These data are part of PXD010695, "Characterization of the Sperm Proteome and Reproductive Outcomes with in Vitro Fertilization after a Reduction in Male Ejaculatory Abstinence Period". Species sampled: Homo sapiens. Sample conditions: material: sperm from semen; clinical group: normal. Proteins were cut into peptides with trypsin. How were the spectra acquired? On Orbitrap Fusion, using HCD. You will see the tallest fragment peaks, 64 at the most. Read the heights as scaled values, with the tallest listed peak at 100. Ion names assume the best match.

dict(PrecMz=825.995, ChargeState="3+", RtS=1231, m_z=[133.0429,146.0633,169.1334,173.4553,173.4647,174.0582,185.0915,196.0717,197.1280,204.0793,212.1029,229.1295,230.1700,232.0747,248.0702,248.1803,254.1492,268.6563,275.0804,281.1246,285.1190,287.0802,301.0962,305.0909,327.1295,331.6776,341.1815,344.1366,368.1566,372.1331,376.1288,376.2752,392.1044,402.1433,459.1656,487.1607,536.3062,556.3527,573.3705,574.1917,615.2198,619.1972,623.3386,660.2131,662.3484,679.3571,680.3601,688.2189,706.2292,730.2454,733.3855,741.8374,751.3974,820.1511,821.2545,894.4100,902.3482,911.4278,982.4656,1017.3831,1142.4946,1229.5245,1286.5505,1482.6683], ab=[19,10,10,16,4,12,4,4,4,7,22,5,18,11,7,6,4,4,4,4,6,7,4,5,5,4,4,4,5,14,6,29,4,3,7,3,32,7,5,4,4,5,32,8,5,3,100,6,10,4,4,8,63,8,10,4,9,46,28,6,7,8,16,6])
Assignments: 376.28 y1 +K[TMT6plex], 536.31 y2 +C[Carbamidomethyl], 268.66 y2^2, 623.34 y3 +S, 680.36 y4 +G, 751.40 y5 +A, 911.43 y6 +C[Carbamidomethyl], 982.47 y7 +A, 1142.49 y8 +C[Carbamidomethyl], 1229.52 y9 +S, 1286.55 y10 +G, 1482.67 y12 +PV, 741.84 y12^2, 174.06 b1 +[Acetyl]-M, 660.21 b5, 662.35 y4-H2O, 331.68 y4-H2O^2, 733.39 y5-H2O, 146.06 a1, 169.13 int PV-CO, 185.09 int SP, 197.13 int PV, 204.08 int C[Carbamidomethyl]A-CO, 212.10 int PN, 232.07 int C[Carbamidomethyl]A, 248.07 int C[Carbamidomethyl]S, 254.15 int PVG, 275.08 int NC[Carbamidomethyl], 287.08 int GSC[Carbamidomethyl]-H2O, 305.09 int GSC[Carbamidomethyl], 327.13 int DPN, 341.18 int SPVG, 372.13 int PNC[Carbamidomethyl], 376.13 int GSC[Carbamidomethyl]A, 392.10 int C[Carbamidomethyl]AC[Carbamidomethyl], 459.17 int PNC[Carbamidomethyl]S, 487.16 int DPNC[Carbamidomethyl], 619.20 int PNC[Carbamidomethyl]SC[Carbamidomethyl], 706.23 int PNC[Carbamidomethyl]SC[Carbamidomethyl]S, 133.04 Imm-C(cam), 230.17 whole tag
Proposed peptide: [Acetyl]-MDPNC[Carbamidomethyl]SC[Carbamidomethyl]SPVGSC[Carbamidomethyl]AC[Carbamidomethyl]AGSC[Carbamidomethyl]K[TMT6plex]
Conf.: very high, 99%
Runners-up: none
Modifications: acetylation on the N-terminus, carbamidomethylation on C5, carbamidomethylation on C7, carbamidomethylation on C13, carbamidomethylation on C15, carbamidomethylation on C19 and a TMT 6/10/11-plex tag on K20 | Monoisotopic mass: 2474.9618 Da | Intensity explained: 82% | Organism: Homo sapiens | Precursor neutral mass: 2474.963 Da | Order not shown by the fragments: D2-C5, S6-S8, P9-V10